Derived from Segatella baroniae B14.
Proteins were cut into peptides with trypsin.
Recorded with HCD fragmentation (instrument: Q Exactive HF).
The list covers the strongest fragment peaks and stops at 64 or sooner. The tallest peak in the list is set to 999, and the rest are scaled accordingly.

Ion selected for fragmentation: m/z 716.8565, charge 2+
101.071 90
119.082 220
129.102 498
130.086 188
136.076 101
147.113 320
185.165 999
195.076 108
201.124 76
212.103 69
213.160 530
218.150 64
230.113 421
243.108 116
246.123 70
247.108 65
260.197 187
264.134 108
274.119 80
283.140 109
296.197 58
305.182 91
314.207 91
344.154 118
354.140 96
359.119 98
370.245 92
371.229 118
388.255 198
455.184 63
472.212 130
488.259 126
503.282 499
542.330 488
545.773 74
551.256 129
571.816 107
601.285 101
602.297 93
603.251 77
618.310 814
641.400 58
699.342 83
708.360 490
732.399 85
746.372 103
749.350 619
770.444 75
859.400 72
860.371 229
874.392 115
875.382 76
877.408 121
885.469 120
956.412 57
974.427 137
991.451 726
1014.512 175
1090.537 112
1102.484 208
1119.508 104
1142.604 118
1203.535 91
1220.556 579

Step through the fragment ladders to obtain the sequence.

For the precursor at m/z 716.8565 in charge state 2+, the neutral mass is 1431.698 Da.

Start at 19.018 (water plus a proton) and follow the y series from the C-terminus:
y1 147.113: +128.095 = K
y2 260.197: +113.084 = L/I
y3 388.255: +128.058 = Q
y4 503.282: +115.027 = D
y5 618.310: +115.028 = maybe D
y6 749.350: +131.040 = M
y7 877.408: +128.058 = Q
y8 991.451: +114.043 = N
y9 1119.508: +128.057 = Q
y10 1220.556: +101.048 = T
From the last y ion to the intact peptide (MH+): 212.15 = maybe L/I + V; order not shown

The b-ion series, read from the N-terminus, with a start of 1.007 (one proton):
b2 213.160: +212.153 = maybe L/I + V; order not shown
b3 314.207: +101.047 = T

From these steps alone: {212.153}TQNQM{115.028}DQLK. I and L are not distinguished.

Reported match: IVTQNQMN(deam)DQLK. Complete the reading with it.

212.153 Da is IV, whose residues add up to 212.152.
115.028 Da is N(deam), whose residues add up to 115.027.
The whole peptide comes to 1431.703 Da, against 1431.698 measured.

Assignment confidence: confident, 99%
Peaks accounted for:
101.071 → imm. Q
129.102 → y(1)-H2O
130.086 → y(1)-NH3
147.113 → y(1)
185.165 → a(2)
201.124 → internal-VT
212.103 → internal-TQ-H2O
213.160 → b(2)
230.113 → internal-TQ
243.108 → internal-QN
260.197 → y(2)
296.197 → b(3)-H2O
314.207 → b(3)
344.154 → internal-TQN
359.119 → internal-N(deam)DQ
370.245 → y(3)-H2O
371.229 → y(3)-NH3
388.255 → y(3)
472.212 → internal-TQNQ
503.282 → y(4)
551.256 → y(9)-H2O++
601.285 → y(5)-NH3
618.310 → y(5)
749.350 → y(6)
859.400 → y(7)-H2O
877.408 → y(7)
974.427 → y(8)-NH3
991.451 → y(8)
1102.484 → y(9)-NH3
1119.508 → y(9)
1203.535 → y(10)-NH3
1220.556 → y(10)